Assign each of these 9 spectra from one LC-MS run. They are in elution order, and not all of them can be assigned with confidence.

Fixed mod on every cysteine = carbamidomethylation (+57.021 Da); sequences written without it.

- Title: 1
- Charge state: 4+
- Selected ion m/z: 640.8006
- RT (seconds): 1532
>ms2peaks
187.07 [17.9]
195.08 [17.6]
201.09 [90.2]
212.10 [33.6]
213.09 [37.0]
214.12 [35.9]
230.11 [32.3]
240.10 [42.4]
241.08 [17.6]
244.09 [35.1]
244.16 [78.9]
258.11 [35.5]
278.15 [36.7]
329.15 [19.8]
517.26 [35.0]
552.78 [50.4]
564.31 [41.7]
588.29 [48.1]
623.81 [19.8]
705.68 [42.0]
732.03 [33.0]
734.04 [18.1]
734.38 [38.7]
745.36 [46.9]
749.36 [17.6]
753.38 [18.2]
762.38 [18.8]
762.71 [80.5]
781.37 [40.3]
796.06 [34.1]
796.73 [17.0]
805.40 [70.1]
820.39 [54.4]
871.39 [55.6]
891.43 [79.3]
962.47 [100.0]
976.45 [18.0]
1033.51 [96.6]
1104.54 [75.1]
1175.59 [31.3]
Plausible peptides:
1) AEQQQREEAGGEAAAAAAAERGEMK at M+1 (80%)
2) AEQQQ[+0.9840]REEAGGEAAAAAAAERGEMK (5%)
3) AEQQ[+0.9840]QREEAGGEAAAAAAAERGEMK (5%)
Fragment annotation for the first candidate: 187.07 int(GE); 201.09 b2; 214.12 int(AAA); 230.11 int(EQ-CO); 240.10 int(EQ-H2O); 244.09 int(GGE); 258.11 int(EQ); 278.15 y2; 329.15 b3; 517.26 y10^2; 552.78 y11^2; 588.29 y12^2; 623.81 y13^2; 745.36 y16^2; 749.36 y6; 820.39 y7; 891.43 y8; 962.47 y9; 1033.51 y10; 1104.54 y11; 1175.59 y12

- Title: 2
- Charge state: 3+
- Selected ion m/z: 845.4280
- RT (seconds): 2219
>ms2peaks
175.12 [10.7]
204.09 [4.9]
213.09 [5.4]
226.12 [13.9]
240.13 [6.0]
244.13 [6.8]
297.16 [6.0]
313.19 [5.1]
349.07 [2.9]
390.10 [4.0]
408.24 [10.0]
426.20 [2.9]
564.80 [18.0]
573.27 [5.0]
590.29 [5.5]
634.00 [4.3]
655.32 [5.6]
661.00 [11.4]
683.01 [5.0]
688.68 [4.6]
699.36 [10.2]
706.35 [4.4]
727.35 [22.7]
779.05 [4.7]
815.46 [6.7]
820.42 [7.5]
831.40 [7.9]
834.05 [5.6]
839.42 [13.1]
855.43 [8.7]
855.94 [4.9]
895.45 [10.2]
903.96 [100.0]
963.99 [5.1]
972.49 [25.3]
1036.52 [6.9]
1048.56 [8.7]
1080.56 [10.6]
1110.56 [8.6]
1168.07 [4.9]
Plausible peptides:
1) KADFQHPAGAVGPEPTDRGLQWR at M+1 (90%)
Monoisotopic mass: 2532.2622 Da | Residues the ladder does not order: K1-F4, A8-V11, G12-E14, P15-D17, R18-W22
Fragment annotation: 175.12 y1; 226.12 int(PAG); 297.16 b3-H2O; 408.24 y6^2; 564.80 y9^2; 573.27 b5-NH3; 590.29 b5; 699.36 a6; 706.35 y12^2; 727.35 b6; 815.46 y6; 839.42 precursor-NH3^3; 855.43 y16^2; 903.96 y17^2; 963.99 y18-NH3^2; 972.49 y18^2; 1036.52 y19^2

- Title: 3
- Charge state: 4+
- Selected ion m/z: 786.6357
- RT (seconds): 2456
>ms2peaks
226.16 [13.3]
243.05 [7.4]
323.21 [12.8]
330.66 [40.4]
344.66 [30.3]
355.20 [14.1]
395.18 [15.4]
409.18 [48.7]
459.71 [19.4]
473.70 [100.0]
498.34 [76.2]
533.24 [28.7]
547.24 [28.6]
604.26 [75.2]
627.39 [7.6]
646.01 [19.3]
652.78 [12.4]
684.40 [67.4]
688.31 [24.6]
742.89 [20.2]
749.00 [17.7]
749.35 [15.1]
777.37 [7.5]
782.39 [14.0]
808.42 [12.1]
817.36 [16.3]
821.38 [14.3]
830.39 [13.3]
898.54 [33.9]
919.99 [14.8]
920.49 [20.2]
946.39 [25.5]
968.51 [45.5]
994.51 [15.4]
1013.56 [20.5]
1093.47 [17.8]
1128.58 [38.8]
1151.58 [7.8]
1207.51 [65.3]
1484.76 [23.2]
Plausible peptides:
1) SGRSYHEEFNPPKEPMKDDITGEPLIR at M+1 (90%)
Monoisotopic mass: 3141.5189 Da | Residues the ladder does not order: S1-H6, P12-E14, P15-K17, I20-T21, P24-R27
Fragment annotation: 226.16 int(PK); 323.21 int(PPK); 344.66 b6^2; 355.20 int(PKE); 409.18 b7^2; 473.70 b8^2; 498.34 y4; 533.24 b5-H2O; 547.24 b9^2; 604.26 b10^2; 627.39 y5; 646.01 y17^3; 652.78 b11^2; 684.40 y6; 688.31 b6; 742.89 y13^2; 749.00 b19^3; 817.36 b7; 821.38 b14-NH3^2; 898.54 y8; 919.99 y16^2; 920.49 y16^2 isotope; 946.39 b8; 968.51 y17^2; 1013.56 y9; 1093.47 b9; 1128.58 y10; 1207.51 b10; 1484.76 y13

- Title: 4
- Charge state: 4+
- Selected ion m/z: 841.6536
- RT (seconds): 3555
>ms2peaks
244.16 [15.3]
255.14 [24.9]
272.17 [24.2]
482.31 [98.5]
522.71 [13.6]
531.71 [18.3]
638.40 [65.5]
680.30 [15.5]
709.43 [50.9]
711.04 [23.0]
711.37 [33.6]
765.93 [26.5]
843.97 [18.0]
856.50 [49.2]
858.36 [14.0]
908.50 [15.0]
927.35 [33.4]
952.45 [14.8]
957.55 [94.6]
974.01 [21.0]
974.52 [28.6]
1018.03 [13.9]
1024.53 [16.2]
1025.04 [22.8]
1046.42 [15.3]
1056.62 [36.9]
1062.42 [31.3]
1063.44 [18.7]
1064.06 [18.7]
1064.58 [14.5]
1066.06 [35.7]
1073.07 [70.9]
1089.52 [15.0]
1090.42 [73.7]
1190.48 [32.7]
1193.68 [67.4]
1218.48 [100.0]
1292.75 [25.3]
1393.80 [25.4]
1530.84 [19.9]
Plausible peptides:
1) GDSTYRCSYQPTMEGVHTVHVTFAGVPIPR at M+1 (90%)
Monoisotopic mass: 3361.5972 Da | Residues the ladder does not order: G1-R6, C7-S8, G15-V16, G25-V26, P27-I28, P29-R30
Fragment annotation: 255.14 y2-NH3; 272.17 y2; 482.31 y4; 638.40 y6; 680.30 b6; 709.43 y7; 765.93 y14^2; 843.97 y16^2; 856.50 y8; 908.50 y17^2; 927.35 b8; 957.55 y9; 974.01 y18^2; 974.52 y18^2 isotope; 1024.53 y19^2; 1025.04 y19^2 isotope; 1056.62 y10; 1062.42 a9; 1064.06 y20-H2O^2; 1073.07 y20^2; 1090.42 b9; 1190.48 a10; 1193.68 y11; 1218.48 b10; 1292.75 y12; 1393.80 y13; 1530.84 y14

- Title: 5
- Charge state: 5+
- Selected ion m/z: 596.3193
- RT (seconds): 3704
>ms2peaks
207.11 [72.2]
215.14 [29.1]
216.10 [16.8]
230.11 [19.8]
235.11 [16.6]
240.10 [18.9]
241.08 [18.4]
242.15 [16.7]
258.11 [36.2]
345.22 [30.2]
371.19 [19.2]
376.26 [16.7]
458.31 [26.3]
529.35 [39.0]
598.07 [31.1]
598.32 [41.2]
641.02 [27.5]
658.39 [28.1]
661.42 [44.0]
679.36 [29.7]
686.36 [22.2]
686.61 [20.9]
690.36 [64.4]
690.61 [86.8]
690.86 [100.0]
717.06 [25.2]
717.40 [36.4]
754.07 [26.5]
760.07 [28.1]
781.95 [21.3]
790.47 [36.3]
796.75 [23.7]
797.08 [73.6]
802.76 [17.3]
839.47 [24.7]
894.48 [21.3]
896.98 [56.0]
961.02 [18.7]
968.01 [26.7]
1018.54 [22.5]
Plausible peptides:
1) SIQEIQELDKDDESLRKYKEALLGR at M+1 (90%)
Monoisotopic mass: 2975.5564 Da | Residues the ladder does not order: S1-I5, E13-K19, L23-R25
Fragment annotation: 345.22 y3; 371.19 int(IQE); 458.31 y4; 529.35 y5; 598.32 y15^3; 641.02 y16^3; 658.39 y6; 679.36 y17^3; 717.06 y18^3; 760.07 y19^3; 781.95 y13^2; 802.76 y20^3; 839.47 y14^2; 896.98 y15^2; 961.02 y16^2; 1018.54 y17^2

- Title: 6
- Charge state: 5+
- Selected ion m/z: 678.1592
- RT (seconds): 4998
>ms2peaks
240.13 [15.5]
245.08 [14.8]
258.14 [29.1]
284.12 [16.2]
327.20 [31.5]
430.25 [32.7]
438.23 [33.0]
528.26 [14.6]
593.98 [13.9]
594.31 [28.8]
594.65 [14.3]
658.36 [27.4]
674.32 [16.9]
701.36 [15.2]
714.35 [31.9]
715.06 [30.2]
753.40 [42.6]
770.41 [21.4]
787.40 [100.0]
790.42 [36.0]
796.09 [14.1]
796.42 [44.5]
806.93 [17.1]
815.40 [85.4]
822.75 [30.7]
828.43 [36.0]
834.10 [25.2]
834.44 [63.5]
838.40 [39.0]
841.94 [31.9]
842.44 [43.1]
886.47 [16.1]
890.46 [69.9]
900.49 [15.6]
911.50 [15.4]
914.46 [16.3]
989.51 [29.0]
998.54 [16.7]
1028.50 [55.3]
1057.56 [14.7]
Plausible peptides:
1) MKGLIDEVNQDFTNRINKLKNSLFEYQK at M+1 (85%)
2) other (15%)
Monoisotopic mass: 3384.7500 Da | Residues the ladder does not order: M1-L4, I5-D6, T13-K20, S22-L23, F24-E25, Y26-K28
Fragment annotation: 258.14 y2-NH3; 430.25 b4; 438.23 y3; 658.36 b6; 714.35 y5; 715.06 y17^3; 753.40 y18^3; 787.40 b7; 796.09 y19^3; 834.10 y20^3; 834.44 y20^3 isotope; 886.47 b8; 914.46 y7; 998.54 y16^2; 1028.50 y8

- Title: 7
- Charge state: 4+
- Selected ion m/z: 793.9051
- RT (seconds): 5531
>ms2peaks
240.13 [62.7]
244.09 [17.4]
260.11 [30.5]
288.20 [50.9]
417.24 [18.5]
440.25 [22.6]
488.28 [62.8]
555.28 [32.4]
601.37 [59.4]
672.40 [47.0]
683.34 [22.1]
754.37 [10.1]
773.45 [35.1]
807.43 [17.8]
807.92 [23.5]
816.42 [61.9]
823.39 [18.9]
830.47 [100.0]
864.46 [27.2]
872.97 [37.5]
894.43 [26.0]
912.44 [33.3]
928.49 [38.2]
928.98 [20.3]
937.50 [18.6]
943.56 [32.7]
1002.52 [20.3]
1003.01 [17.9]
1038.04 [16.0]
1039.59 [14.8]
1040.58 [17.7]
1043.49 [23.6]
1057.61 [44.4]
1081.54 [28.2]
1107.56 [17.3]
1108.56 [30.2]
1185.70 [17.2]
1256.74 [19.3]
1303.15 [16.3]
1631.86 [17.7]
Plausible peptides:
1) ASVPTIQDQASAMQLSQCAKNLGTALAELR (99%)
Monoisotopic mass: 3171.6016 Da | Residues the ladder does not order: A1-A10, M13-Q14, S16-C18, L29-R30
Fragment annotation: 240.13 b3-H2O; 244.09 int(QD); 260.11 int(MQ); 288.20 y2; 417.24 y3; 440.25 int(PTIQ); 488.28 y4; 601.37 y5; 672.40 y6; 773.45 y7; 807.43 y15-H2O^2; 807.92 y15-NH3^2; 816.42 y15^2; 830.47 y8; 864.46 y16-NH3^2; 872.97 y16^2; 928.49 y17-NH3^2; 943.56 y9; 1002.52 y18^2; 1038.04 y19^2; 1039.59 y10-H2O; 1040.58 y10-NH3; 1057.61 y10; 1081.54 y20^2; 1108.56 y21-NH3^2; 1185.70 y11; 1256.74 y12; 1631.86 y15

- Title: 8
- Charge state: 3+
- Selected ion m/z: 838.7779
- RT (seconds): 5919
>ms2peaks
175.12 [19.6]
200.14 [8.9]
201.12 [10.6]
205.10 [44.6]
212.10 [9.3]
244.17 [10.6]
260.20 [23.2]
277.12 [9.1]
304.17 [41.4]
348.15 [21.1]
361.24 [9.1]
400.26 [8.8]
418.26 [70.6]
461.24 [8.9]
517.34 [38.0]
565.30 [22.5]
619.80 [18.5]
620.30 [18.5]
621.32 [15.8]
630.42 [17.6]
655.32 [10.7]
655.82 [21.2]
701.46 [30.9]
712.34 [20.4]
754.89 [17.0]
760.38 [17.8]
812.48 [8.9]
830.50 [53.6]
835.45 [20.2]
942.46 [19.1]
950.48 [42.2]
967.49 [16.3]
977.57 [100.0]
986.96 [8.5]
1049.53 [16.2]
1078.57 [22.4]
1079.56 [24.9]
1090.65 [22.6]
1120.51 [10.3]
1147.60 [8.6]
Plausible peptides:
1) FGVLFRDDKCANLFEALVGTLK at M+1 (90%)
Monoisotopic mass: 2512.3148 Da | Residues the ladder does not order: F1-G2, L4-D7, L21-K22
Fragment annotation: 201.12 y4-NH3^2; 205.10 b2; 260.20 y2; 277.12 int(FE); 304.17 b3; 348.15 int(FEA); 361.24 y3; 400.26 y4-H2O; 418.26 y4; 461.24 int(LFEA); 517.34 y5; 619.80 b10^2; 620.30 b10^2 isotope; 630.42 y6; 655.32 b11^2; 655.82 b11^2 isotope; 701.46 y7; 712.34 b12^2; 760.38 b13-NH3^2; 812.48 y8-H2O; 830.50 y8; 835.45 b7; 942.46 b16^2; 950.48 b8; 977.57 y9; 1078.57 b9; 1090.65 y10

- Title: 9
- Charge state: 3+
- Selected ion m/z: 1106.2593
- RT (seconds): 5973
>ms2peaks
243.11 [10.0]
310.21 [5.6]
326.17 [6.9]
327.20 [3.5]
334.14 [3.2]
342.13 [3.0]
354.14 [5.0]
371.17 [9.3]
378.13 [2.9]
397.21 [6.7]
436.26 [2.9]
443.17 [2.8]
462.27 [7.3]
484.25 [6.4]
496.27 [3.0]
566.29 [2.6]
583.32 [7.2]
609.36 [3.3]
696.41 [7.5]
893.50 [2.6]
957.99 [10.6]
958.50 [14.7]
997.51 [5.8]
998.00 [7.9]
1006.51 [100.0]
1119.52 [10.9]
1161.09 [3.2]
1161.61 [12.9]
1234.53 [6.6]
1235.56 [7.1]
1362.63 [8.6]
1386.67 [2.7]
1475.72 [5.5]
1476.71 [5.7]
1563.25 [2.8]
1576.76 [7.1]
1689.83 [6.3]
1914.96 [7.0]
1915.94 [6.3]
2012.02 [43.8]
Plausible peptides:
1) LVNQQLLADPLVPPQLTIKDFYMTDSISR at M+1 (90%)
Monoisotopic mass: 3314.7584 Da | Residues the ladder does not order: L1-N3, L7-V12, P14-Q15, F21-D25, S26-R29
Fragment annotation: 243.11 int(NQ); 310.21 int(PLV); 326.17 int(DPL); 327.20 b3; 371.17 int(NQQ); 397.21 int(LADP); 436.26 int(PPQL); 462.27 y4; 484.25 int(NQQL); 566.29 b5-NH3; 583.32 b5; 696.41 b6; 957.99 y16^2; 958.50 y16^2 isotope; 997.51 y17-H2O^2; 998.00 y17-NH3^2; 1006.51 y17^2; 1119.52 y9; 1234.53 y10; 1362.63 y11; 1475.72 y12; 1576.76 y13; 1689.83 y14; 1914.96 y16; 2012.02 y17

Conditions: Sample from Homo sapiens. Conditions of this sample: clinical group: rheumatoid arthritis; material: CD14+ monocytes; method: LC-MS/MS Q Exactive. Protease used: trypsin. How were the ions fragmented? By HCD.